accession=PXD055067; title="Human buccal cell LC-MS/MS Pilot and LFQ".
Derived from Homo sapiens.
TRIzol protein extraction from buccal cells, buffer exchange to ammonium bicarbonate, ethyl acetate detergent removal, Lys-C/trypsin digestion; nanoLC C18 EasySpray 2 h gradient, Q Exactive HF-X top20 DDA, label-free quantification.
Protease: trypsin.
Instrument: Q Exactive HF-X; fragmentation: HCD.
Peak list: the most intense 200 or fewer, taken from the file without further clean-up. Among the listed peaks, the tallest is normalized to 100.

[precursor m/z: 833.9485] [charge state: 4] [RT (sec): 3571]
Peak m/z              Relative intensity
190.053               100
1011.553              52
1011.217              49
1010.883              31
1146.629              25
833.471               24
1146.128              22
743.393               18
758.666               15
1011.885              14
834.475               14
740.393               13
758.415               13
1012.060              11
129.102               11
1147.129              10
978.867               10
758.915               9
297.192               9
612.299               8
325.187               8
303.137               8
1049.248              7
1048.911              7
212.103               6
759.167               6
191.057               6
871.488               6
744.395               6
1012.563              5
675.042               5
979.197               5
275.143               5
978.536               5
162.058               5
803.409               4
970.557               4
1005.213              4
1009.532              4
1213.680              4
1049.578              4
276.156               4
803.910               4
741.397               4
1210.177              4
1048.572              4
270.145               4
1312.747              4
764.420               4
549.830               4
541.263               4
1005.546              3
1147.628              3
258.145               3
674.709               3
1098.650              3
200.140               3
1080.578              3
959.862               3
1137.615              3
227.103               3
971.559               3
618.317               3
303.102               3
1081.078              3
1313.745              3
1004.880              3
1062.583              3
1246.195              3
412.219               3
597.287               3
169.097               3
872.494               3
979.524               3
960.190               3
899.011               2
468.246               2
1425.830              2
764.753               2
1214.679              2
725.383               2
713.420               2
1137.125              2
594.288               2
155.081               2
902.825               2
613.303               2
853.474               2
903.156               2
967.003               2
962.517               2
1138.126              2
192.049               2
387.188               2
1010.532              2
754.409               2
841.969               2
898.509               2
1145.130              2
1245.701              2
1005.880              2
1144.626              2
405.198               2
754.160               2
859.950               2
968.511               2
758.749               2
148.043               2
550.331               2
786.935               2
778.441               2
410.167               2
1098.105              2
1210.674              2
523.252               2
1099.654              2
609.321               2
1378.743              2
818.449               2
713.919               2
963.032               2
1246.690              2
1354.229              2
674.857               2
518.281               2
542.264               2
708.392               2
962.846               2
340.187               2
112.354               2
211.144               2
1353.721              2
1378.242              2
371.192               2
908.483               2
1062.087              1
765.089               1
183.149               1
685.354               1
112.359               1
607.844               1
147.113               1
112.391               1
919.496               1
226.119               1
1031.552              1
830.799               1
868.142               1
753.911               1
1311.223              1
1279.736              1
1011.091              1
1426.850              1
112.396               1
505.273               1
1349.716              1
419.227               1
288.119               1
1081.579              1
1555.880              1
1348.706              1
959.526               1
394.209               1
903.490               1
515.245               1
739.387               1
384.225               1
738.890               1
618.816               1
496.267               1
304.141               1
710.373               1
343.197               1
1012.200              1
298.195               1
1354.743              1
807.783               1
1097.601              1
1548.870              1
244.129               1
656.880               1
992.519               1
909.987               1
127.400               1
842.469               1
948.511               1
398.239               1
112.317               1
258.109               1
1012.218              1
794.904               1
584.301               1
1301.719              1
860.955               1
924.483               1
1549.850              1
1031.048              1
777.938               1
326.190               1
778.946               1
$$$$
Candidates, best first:
1. (ac)-M(ox)IPGGLSEAKPATPEIQEIVDKVKPQLEEK | 99%
Mods: acetylation on the N-terminus and oxidation on M1; Mass error: +1.9 ppm; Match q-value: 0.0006; Protein: Cystatin-A (CSTA, P01040); Location: 1-30; Order taken from the database: G5-L6, S7-E8, P25-Q26
Identified fragments: 129.10 y1-H2O; 147.11 y1; 155.08 internal PG; 162.06 a1; 169.10 internal PA; 183.15 internal IP-CO; 190.05 b1; 191.06 b1 13C; 200.14 internal AK; 211.14 internal IP; 212.10 internal PGG; 226.12 internal PQ; 227.10 internal PE; 244.13 internal DK; 258.11 internal QE; 258.15 y2-H2O; 270.15 internal PAT; 275.14 a2; 276.16 y2; 288.12 internal SEA; 297.19 internal AKP; 298.20 internal AKP 13C; 303.14 b2; 304.14 b2 13C; 325.19 internal IPGG; 326.19 internal IPGG 13C; 340.19 internal PEI; 343.20 internal VDK; 371.19 internal EIQ; 387.19 y3-H2O; 398.24 internal KPAT; 405.20 y3; 412.22 internal PGGLS; 468.25 internal PEIQ; 518.28 y4; 541.26 internal PGGLSE; 542.26 internal PGGLSE 13C; 549.83 y9^2; 550.33 y9^2 13C; 597.29 internal PEIQE; 609.32 internal PATPEI; 656.88 y11^2; 674.71 y17^3; 675.04 y17^3 13C; 708.39 y18^3; 710.37 internal PEIQEI; 713.42 y12^2; 713.92 y12^2 13C; 725.38 y6-H2O; 743.39 y6; 744.40 y6 13C; 758.42 y28^4; 758.67 y28^4 13C; 758.92 y28^4 13C2; 759.17 y28^4 13C3; 764.42 y20^3; 764.75 y20^3 13C; 765.09 y20^3 13C2; 777.94 y13^2; 830.80 y22^3; 841.97 y14^2; 842.47 y14^2 13C; 853.47 y7-H2O; 871.49 y7; 872.49 y7 13C; 898.51 y15^2; 899.01 y15^2 13C; 902.83 y24^3; 903.16 y24^3 13C; 903.49 y24^3 13C2; 959.53 y26^3; 959.86 y26^3 13C; 960.19 y26^3 13C2; 963.03 y16^2; 970.56 y8; 971.56 y8 13C; 978.54 y27^3; 978.87 y27^3 13C; 979.20 y27^3 13C2; 979.52 y27^3 13C3; 1010.88 y28^3; 1011.22 y28^3 13C; 1011.55 y28^3 13C2; 1011.89 y28^3 13C3; 1048.57 y29^3; 1048.91 y29^3 13C; 1049.25 y29^3 13C2; 1049.58 y29^3 13C3; 1062.09 y18^2; 1062.58 y18^2 13C; 1097.60 y19^2; 1098.11 y19^2 13C; 1098.65 y9; 1099.65 y9 13C; 1137.13 y20-H2O^2; 1146.13 y20^2; 1146.63 y20^2 13C; 1147.13 y20^2 13C2; 1147.63 y20^2 13C3; 1210.18 y21^2; 1210.67 y21^2 13C; 1213.68 y10; 1214.68 y10 13C; 1245.70 y22^2; 1246.20 y22^2 13C; 1246.69 y22^2 13C2; 1312.75 y11; 1313.75 y11 13C; 1353.72 y24^2; 1354.23 y24^2 13C; 1354.74 y24^2 13C2; 1425.83 y12